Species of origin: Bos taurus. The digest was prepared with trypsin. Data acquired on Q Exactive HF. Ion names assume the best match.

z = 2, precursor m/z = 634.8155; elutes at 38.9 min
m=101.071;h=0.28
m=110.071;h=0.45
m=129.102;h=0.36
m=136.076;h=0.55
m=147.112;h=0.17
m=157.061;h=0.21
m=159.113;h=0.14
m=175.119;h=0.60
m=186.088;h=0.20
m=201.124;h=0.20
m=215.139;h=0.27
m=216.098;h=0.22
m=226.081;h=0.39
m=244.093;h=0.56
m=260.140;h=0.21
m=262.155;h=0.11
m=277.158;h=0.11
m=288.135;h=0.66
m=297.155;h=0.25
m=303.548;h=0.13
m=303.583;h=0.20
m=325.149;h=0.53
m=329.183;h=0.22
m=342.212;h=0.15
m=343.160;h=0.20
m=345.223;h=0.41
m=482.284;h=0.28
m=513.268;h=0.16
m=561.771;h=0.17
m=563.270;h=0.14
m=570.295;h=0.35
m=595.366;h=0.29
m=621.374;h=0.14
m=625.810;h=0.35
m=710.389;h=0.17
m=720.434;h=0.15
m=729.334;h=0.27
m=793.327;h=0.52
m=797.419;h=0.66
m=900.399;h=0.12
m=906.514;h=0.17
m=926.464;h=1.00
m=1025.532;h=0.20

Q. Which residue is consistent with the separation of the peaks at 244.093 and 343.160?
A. The gap equals 99.067 and corresponds to valine (V), which has a residue mass of 99.068.

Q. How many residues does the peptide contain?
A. 11 residues in total.

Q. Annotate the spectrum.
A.
926.464	y8+
797.419	y7+
175.119	y1+
244.093	b2+
325.149	b3-H2O+
110.071	immonium H
345.223	y3+
226.081	b2-H2O+
625.810	prec-H2O++
595.366	y5+
101.071	immonium Q
482.284	y4+
216.098	a2+
157.061	b1+
343.160	b3+
1025.532	y9+
710.389	y6+
513.268	y9++

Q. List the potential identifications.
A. [Formyl]-QSVESDIHGLR [0.90]

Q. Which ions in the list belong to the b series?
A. b1, b2 and b3.